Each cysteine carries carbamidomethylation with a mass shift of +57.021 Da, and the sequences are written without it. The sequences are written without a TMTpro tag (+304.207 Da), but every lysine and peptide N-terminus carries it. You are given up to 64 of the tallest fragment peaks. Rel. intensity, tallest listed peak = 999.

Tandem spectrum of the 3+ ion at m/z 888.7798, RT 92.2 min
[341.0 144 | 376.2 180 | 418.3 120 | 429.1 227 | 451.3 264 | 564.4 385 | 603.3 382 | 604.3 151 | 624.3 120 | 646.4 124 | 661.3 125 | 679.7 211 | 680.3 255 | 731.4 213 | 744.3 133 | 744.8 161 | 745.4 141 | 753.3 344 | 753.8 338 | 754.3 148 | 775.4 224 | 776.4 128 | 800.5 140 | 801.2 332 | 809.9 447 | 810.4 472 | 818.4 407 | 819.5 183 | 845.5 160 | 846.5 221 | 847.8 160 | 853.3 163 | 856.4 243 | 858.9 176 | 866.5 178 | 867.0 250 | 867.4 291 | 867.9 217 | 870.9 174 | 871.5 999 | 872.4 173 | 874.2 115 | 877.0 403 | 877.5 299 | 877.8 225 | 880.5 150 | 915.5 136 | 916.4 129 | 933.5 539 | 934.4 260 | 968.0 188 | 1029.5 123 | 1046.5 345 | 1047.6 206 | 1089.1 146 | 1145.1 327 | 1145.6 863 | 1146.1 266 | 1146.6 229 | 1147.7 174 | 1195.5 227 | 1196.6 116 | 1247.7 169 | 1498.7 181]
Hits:
* IEVEADGQTEEILDSQNLNSR, very high, 99%
PTMs: only the fixed ones | Molecular formula: C104[13C]7H183N29[15N]2O44 | Monoisotopic mass: 2663.3211 Da | Share of listed intensity explained: 37% | From protein: Eukaryotic translation initiation factor 4 gamma 3 (EIF4G3, O43432) | Precursor neutral mass: 2663.318 Da | Order taken from the database: E2-V3, D6-T9, N17-L18, N19-R21
Matched peaks:
| m/z | ion |
|---|---|
| 376.2 | y3 |
| 418.3 | b1 |
| 603.3 | y5 |
| 604.3 | y5 isotope |
| 646.4 | b3 |
| 731.4 | y6 |
| 753.3 | b11^2 |
| 775.4 | b4 |
| 776.4 | b4 isotope |
| 801.2 | b12-H2O^2 |
| 809.9 | b12^2 |
| 818.4 | y7 |
| 819.5 | y7 isotope |
| 846.5 | b5 |
| 866.5 | b13^2 |
| 933.5 | y8 |
| 934.4 | y8 isotope |
| 968.0 | b15^2 |
| 1029.5 | y9-NH3 |
| 1046.5 | y9 |
| 1047.6 | y9 isotope |
| 1145.1 | b18^2 |
| 1247.7 | b9 |

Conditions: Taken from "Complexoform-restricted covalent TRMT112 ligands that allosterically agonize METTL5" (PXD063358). organism=Homo sapiens. Experimental condition: strain: Ramos; material: cells; extract: streptavidin enrichment of probe-labelled proteins (protein-directed ABPP); method: TMT multiplex, MS3, Orbitrap; multiplexed conditions: DMSO or competitors FWG-1A, FWG-1B, FWG-2A, FWG-2B (50 µM, 3 h) followed by alkyne probes FWG-3A, FWG-3B, FWG-4A, FWG-4B (10 µM, 1 h); fraction: 03. Proteins were digested with trypsin. The spectra were recorded with CID fragmentation. Fragment masses are of low resolution, good to about 0.5 m/z.